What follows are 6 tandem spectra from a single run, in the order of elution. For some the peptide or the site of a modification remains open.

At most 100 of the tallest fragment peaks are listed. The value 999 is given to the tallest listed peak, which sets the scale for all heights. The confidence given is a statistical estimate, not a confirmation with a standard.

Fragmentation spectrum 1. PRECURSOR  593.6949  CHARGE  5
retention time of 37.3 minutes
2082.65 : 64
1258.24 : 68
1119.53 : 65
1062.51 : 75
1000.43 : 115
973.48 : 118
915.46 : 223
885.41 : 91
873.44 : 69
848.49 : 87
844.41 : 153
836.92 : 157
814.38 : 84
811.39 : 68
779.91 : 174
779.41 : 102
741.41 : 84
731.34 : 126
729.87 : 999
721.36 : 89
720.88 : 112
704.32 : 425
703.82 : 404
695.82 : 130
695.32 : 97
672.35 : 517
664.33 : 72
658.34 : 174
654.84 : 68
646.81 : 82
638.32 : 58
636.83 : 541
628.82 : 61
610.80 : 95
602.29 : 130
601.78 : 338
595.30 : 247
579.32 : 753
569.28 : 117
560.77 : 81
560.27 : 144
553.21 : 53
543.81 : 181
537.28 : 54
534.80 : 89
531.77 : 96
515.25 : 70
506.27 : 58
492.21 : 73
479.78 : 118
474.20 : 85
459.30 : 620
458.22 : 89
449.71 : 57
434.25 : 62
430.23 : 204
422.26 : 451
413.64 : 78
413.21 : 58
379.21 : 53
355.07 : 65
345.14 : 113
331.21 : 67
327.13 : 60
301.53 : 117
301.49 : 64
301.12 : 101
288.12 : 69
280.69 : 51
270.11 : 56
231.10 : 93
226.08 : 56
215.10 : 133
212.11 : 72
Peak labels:
- y3 +GVR, 331.21
- y4 +K, 459.30
- y7++ +IRD, 422.26
- y8++ +D, 479.78
- y9++ +Q, 543.81
- y10++ +A, 579.32
- y11++ +D, 636.83
- y12++ +A, 672.35
- y13++ +D, 729.87
- y14++ +V, 779.41
- y15++ +D, 836.92
- b3 +NGE, 301.12
- b8, 844.41
- b9 +A, 915.46
- b9++, 458.22
- b10 +F, 1062.51
- b10++, 531.77
- b11 +G, 1119.53
- b11++, 560.27
- b12++ +T, 610.80
- b14++ +AD, 703.82
- y9-H2O++, 534.80
- y13-NH3++, 721.36
- b9-NH3++, 449.71
- b12-H2O++, 601.78
- b14-NH3++, 695.32
- internal-DV, 215.10
- internal-TAD-H2O, 270.11
- internal-TAD, 288.12
- internal-GTAD, 345.14
- b14-NH3++ iso1, 695.82
- b14++ iso1, 704.32
- y14++ iso1, 779.91
Rank 1: NGEGVHHIAFGTADVDADAQDIRDKGVR at M+1 (99%)
Protein match: Methylmalonyl-CoA epimerase (mce, A0ABY6IBQ7)

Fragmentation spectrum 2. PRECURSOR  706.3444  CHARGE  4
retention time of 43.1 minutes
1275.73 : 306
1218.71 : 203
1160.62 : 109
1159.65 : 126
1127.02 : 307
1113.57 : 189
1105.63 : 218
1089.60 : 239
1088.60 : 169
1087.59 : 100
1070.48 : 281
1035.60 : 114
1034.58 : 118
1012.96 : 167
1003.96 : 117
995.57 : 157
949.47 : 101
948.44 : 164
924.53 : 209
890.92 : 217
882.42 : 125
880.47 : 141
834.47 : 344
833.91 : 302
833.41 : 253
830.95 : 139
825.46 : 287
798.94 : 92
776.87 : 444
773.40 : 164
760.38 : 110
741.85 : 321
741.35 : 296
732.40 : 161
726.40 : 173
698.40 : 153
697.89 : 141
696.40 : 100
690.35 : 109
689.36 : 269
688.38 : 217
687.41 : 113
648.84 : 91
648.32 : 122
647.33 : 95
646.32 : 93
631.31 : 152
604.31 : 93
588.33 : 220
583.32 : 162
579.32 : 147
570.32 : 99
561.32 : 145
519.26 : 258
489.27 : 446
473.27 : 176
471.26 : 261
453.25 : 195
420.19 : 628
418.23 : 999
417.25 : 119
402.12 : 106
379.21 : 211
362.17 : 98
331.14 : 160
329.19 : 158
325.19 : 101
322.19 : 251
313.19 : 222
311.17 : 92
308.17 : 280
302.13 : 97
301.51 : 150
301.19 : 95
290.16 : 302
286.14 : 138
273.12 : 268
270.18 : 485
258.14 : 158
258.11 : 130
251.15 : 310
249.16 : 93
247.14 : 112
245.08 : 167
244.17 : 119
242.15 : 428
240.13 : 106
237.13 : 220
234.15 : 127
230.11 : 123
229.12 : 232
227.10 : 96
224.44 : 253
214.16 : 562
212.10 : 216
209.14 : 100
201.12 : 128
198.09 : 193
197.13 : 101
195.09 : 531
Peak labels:
- y6, 604.31
- y7 +K, 732.40
- y11++, 648.32
- y13++ +GE, 741.35
- y14++ +A, 776.87
- y15++ +I, 833.41
- y16++ +D, 890.92
- y17++ +D, 948.44
- y18++ +E, 1012.96
- y19++ +D, 1070.48
- y20++ +L, 1127.02
- b2 +[Carbamidomethyl]-LA, 242.15
- b3 +A, 313.19
- b5 +TG, 471.26
- b6 +V, 570.32
- y18-H2O++, 1003.96
- b5-H2O, 453.25
- a2, 214.16
- internal-ATG-H2O, 212.10
- internal-ATG, 230.11
- internal-TGV-H2O, 240.13
- internal-AGE, 258.11
- internal-TGV, 258.14
- internal-GVL, 270.18
- internal-KTA, 301.19
- y13++ iso1, 741.85
- y15++ iso1, 833.91
Rank 1: [Carbamidomethyl]-LAATGVLDEDDIAGEYERDKTAAGER (65%)

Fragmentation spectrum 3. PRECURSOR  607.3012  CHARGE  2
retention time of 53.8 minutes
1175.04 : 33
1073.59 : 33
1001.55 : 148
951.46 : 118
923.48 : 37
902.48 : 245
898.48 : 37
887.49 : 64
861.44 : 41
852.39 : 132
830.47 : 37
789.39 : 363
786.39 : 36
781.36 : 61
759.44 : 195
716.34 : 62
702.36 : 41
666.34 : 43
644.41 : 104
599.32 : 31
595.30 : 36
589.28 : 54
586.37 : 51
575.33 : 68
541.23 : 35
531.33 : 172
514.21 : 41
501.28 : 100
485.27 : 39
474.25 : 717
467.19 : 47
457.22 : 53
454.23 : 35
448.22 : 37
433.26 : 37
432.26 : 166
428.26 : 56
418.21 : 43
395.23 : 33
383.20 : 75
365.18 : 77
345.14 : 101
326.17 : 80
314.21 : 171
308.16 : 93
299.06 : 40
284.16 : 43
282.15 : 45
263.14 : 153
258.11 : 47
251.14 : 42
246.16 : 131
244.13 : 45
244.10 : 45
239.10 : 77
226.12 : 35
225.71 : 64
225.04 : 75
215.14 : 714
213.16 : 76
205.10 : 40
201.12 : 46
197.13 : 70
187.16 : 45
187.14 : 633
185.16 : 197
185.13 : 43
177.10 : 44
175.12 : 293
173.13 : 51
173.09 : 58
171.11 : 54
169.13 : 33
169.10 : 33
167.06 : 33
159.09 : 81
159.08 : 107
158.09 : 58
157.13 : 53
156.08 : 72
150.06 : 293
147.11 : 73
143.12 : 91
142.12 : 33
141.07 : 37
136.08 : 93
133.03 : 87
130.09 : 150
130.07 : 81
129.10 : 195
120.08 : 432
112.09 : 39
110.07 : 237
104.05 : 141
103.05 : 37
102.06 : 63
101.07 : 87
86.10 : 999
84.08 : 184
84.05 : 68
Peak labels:
- y1 +M, 150.06
- y2 +L, 263.14
- b2 +FG, 205.10
- b4 +FD, 467.19
- b5 +K, 595.30
- b7 +GE, 781.36
- b8 +A, 852.39
- b9 +V, 951.46
- a2, 177.10
- internal-GEA, 258.11
- internal-GFDK, 448.22
- Imm-E-H2O, 84.05
- Imm-K-NH3, 84.08
- Imm-L/I, 86.10
- Imm-E, 102.06
- Imm-M, 104.05
- Imm-F, 120.08
Rank 1: FGFDKGEAVLM (80%)

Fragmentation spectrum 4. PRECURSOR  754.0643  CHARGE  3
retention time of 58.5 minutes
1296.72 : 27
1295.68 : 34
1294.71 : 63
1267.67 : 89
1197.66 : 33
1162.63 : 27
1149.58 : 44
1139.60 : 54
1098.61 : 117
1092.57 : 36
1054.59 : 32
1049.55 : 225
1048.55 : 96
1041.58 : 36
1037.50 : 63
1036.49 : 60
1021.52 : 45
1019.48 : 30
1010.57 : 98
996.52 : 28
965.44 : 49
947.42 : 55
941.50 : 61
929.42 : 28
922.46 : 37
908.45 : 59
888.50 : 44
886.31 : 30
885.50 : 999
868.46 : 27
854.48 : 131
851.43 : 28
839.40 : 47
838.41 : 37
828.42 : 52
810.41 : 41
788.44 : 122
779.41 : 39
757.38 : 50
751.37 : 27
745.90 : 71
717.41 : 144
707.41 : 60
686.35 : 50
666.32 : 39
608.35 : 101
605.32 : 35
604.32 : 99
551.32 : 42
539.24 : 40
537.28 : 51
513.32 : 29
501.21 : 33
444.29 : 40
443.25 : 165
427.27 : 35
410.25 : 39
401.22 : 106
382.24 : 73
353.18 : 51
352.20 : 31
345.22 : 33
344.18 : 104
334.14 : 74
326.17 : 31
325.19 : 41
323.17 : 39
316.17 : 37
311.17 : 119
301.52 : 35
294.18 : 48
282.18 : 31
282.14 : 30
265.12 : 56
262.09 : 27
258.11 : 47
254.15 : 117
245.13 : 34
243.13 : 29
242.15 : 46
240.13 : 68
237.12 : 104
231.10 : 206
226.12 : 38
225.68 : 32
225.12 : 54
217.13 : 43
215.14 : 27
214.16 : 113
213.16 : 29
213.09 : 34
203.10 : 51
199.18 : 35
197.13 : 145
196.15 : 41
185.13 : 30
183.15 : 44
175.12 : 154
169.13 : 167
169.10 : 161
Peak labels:
- y1 +R, 175.12
- y3 +GI, 345.22
- y4 +V, 444.29
- y5 +C[Carbamidomethyl], 604.32
- y6 +L, 717.41
- y7 +A, 788.44
- y8 +P, 885.50
- y8++, 443.25
- y10 +GV, 1041.58
- y11 +G, 1098.61
- b2 +TY, 265.12
- b9, 965.44
- y4-NH3, 427.27
- y8-NH3, 868.46
- b3-H2O, 334.14
- b9-H2O, 947.42
- a2, 237.12
- internal-PAA, 240.13
- internal-PVG, 254.15
- internal-PAL, 282.18
- internal-PVGG, 311.17
- internal-APVG, 325.19
Rank 1: TYSIC[Carbamidomethyl]TPAAPVGGVPALC[Carbamidomethyl]VGIR at M+1 (99%)
Protein match: Phenylacetic acid degradation NADH oxidoreductase (paaE, Q700Z0)

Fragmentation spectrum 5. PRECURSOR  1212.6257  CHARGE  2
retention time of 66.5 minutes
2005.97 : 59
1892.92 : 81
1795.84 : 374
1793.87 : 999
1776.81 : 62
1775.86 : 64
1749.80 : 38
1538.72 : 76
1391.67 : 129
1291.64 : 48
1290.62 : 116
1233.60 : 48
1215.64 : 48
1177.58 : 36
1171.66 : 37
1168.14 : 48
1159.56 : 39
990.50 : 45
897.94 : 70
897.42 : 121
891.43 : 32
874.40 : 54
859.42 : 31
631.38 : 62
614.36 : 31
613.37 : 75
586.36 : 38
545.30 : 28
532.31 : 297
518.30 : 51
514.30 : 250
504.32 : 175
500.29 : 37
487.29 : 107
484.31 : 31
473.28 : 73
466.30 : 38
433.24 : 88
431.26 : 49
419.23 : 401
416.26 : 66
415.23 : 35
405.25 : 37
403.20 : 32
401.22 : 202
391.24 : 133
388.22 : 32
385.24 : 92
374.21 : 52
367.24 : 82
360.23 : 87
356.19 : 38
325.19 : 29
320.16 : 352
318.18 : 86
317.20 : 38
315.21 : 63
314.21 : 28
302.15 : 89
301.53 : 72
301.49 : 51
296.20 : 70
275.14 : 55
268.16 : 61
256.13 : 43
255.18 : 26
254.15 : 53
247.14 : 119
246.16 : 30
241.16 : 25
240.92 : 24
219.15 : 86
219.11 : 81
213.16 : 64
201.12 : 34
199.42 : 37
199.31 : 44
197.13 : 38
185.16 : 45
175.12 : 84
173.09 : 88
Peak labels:
- y1 +R, 175.12
- y2 +A, 246.16
- y3 +A, 317.20
- y4 +V, 416.26
- y5 +E, 545.30
- y7 +W[Dioxidation]Q, 891.43
- y8 +V, 990.50
- y10 +GW, 1233.60
- y11 +G, 1290.62
- y12 +T, 1391.67
- y13 +F, 1538.72
- y16 +PGT, 1793.87
- y16++, 897.42
- y17 +V, 1892.92
- b2 +TA, 173.09
- b3 +F, 320.16
- b4 +V, 419.23
- b5 +L, 532.31
- b6 +V, 631.38
- y7-NH3, 874.40
- y9-NH3, 1159.56
- y16-H2O, 1775.86
- b3-H2O, 302.15
- b4-H2O, 401.22
- b5-H2O, 514.30
- b6-H2O, 613.37
- a5, 504.32
- internal-VL-CO, 185.16
- internal-VP, 197.13
- internal-VL, 213.16
- internal-AF, 219.11
- internal-FV-CO, 219.15
- internal-FV, 247.14
- internal-VPG, 254.15
- internal-PGT, 256.13
- internal-AFV, 318.18
- internal-FVL, 360.23
- internal-LVPG, 367.24
- internal-PGTF, 403.20
- internal-AFVL, 431.26
Rank 1: TAFVLVPGTFTGGWVW[Dioxidation]QEVAAR (90%)
Mass error: +3.9 ppm

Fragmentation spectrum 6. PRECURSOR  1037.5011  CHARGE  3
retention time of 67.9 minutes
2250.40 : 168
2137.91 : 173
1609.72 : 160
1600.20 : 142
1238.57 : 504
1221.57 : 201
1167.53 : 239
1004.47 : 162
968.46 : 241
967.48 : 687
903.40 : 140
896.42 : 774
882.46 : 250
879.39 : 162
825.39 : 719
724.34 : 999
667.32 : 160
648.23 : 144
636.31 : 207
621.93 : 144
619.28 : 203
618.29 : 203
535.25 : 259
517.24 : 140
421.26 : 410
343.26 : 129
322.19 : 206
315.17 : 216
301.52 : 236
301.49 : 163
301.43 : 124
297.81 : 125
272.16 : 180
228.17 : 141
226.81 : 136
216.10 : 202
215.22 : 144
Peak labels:
- y2 +FR, 322.19
- y3 +V, 421.26
- y5 +MD, 667.32
- y6 +G, 724.34
- y7 +T, 825.39
- y9 +AA, 967.48
- y11 +EA, 1167.53
- y12 +A, 1238.57
- b2 +NT, 216.10
- b3 +V, 315.17
- b5 +GY, 535.25
- b6 +T, 636.31
- b8 +PY, 896.42
- y12-NH3, 1221.57
- b5-H2O, 517.24
- b6-H2O, 618.29
- b6-NH3, 619.28
- b8-NH3, 879.39
Rank 1: NTVGYTPYP[Oxidation]TEVTDAFVAEAAATGMDVFR at M+1 (55%); else NTVGYTP[Oxidation]YPTEVTDAFVAEAAATGMDVFR at M+1 (30%)
The peaks do not settle the modification site.
Protein match: Pyruvate carboxylase (OGH68_01335, A0ABY6HZW2)

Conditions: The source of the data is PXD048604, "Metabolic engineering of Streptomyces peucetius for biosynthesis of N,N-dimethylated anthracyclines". The sample material stems from Streptomyces peucetius subsp. caesius. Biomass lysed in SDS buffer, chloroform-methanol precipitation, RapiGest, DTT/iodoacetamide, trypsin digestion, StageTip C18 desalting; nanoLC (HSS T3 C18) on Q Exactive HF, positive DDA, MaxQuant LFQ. The proteins had been digested by trypsin. Mass spectrometer Q Exactive HF, fragmentation HCD.